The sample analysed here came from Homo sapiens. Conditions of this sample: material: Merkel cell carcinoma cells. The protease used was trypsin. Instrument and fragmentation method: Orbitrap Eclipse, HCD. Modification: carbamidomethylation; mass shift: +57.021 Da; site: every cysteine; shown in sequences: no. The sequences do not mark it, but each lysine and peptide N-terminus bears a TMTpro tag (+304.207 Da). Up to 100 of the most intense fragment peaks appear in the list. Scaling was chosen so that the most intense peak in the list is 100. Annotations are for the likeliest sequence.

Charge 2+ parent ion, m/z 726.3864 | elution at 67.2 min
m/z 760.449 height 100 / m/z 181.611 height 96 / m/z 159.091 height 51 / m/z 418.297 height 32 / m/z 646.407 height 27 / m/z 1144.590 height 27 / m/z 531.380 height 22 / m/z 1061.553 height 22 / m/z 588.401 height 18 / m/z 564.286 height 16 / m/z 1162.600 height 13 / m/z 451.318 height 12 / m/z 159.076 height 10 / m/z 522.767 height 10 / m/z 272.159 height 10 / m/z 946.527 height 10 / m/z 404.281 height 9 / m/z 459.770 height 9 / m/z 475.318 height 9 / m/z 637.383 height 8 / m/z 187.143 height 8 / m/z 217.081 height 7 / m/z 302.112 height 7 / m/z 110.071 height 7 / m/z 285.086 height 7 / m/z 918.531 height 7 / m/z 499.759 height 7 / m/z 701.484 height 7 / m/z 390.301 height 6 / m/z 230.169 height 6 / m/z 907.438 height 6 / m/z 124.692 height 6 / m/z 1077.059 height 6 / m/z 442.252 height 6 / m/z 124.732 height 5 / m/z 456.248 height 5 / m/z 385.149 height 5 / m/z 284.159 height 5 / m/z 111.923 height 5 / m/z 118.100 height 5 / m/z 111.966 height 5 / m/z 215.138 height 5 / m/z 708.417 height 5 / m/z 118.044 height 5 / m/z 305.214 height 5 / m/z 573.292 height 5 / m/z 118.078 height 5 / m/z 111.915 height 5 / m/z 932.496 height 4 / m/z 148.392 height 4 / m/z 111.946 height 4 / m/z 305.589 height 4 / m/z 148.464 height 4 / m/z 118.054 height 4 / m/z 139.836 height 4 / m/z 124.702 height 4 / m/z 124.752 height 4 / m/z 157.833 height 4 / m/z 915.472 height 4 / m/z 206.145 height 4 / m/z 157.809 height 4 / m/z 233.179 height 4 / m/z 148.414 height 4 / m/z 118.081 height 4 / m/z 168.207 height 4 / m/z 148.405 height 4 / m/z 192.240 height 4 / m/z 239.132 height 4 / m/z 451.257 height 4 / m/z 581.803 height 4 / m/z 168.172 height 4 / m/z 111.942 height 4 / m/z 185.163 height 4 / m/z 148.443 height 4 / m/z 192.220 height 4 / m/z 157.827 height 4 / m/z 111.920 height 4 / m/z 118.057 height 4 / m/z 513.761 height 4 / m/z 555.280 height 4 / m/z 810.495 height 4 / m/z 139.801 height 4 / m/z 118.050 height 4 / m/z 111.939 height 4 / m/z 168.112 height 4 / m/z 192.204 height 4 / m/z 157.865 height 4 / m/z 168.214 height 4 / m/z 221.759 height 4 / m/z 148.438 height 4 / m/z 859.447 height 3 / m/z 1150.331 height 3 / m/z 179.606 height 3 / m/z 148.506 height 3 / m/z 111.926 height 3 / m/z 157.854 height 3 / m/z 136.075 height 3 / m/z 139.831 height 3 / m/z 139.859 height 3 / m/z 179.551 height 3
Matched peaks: 159.08 -> y2-H2O, 159.09 -> imm. W, 272.16 -> y3-H2O, 305.21 -> intact tag, 390.30 -> a1, 418.30 -> b1, 531.38 -> b2, 646.41 -> b3, 760.45 -> b4, 918.53 -> a5, 946.53 -> b5, 1061.55 -> b6, 1144.59 -> b7-H2O, 1162.60 -> b7
Peptide: LLDNWDTLAS, 99%
Modified residues: only the fixed ones | Chemical formula: C59[13C]7H103N13[15N]2O21 | Bonds covered: 7 of 9 | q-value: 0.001 | Observed mass: 1450.758 Da | Stretches of unproven order: L8-S10